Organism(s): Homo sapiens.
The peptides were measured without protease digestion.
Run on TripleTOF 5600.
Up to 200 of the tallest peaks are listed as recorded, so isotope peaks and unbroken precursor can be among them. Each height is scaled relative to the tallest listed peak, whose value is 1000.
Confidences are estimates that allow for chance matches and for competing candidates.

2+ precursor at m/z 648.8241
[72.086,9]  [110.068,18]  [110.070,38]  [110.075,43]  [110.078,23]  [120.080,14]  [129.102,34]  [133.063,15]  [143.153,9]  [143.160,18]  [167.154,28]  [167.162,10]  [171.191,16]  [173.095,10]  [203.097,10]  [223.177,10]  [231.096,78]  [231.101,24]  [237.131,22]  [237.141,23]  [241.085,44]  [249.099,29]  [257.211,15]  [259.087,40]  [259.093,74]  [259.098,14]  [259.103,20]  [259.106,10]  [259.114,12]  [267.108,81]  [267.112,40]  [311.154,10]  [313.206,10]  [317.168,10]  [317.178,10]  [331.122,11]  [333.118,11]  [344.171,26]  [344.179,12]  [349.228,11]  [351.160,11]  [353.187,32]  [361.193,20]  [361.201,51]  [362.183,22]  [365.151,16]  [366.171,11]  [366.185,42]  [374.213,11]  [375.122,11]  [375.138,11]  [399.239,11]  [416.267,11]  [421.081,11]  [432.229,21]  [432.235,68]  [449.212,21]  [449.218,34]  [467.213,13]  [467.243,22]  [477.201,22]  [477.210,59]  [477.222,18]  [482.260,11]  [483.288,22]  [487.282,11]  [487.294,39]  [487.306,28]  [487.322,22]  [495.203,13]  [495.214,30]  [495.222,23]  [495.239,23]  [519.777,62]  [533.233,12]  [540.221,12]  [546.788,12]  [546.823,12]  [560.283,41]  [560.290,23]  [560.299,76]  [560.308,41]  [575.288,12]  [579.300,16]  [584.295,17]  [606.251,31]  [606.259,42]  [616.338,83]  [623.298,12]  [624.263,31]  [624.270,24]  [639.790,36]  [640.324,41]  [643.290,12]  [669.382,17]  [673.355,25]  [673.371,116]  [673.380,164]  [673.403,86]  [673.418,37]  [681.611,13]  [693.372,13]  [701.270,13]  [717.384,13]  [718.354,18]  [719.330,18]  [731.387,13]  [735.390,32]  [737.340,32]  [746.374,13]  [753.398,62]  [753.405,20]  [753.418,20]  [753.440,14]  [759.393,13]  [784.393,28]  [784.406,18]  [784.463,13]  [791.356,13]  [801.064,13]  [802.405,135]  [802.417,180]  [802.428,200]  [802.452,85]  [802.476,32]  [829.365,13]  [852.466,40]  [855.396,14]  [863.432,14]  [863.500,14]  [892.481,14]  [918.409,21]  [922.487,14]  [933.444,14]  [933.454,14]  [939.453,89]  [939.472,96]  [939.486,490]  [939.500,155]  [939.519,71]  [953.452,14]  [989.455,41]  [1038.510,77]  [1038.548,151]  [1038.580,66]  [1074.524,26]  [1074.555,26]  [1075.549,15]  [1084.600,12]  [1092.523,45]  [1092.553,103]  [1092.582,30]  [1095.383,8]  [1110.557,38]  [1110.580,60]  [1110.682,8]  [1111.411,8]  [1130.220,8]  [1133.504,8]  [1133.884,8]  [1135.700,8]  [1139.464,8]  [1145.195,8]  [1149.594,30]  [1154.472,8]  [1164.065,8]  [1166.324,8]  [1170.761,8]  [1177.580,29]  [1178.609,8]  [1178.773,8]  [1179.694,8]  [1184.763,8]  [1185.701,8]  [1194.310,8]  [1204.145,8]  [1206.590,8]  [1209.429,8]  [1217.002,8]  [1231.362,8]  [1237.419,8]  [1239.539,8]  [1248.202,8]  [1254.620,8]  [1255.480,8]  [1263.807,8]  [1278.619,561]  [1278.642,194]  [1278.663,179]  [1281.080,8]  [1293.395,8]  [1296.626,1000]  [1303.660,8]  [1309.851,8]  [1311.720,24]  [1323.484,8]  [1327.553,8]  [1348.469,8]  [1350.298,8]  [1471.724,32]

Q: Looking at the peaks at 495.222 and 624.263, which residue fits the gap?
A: The gap is 129.041, which matches glutamate (E), residue mass 129.043.

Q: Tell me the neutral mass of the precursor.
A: It is 1295.634 Da, since (m/z − 1.00728) × 2 gives that value.

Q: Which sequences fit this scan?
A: EEVHELQARW (confident)

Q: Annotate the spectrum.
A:
* 110.070 = immonium H
* 231.096 = a2
* 241.085 = b2-H2O
* 259.093 = b2
* 344.171 = y2-NH3
* 361.201 = y2
* 432.235 = y3
* 477.210 = b4-H2O
* 495.222 = b4
* 519.777 = y8^2
* 560.290 = y4
* 575.288 = y9-H2O^2
* 584.295 = y9^2
* 606.251 = b5-H2O
* 624.263 = b5
* 673.380 = y5
* 719.330 = b6-H2O
* 737.340 = b6
* 784.406 = y6-H2O
* 802.417 = y6
* 939.486 = y7
* 1038.548 = y8
* 1074.524 = b9-H2O
* 1092.553 = b9
* 1149.594 = y9-H2O
* 1296.626 = precursor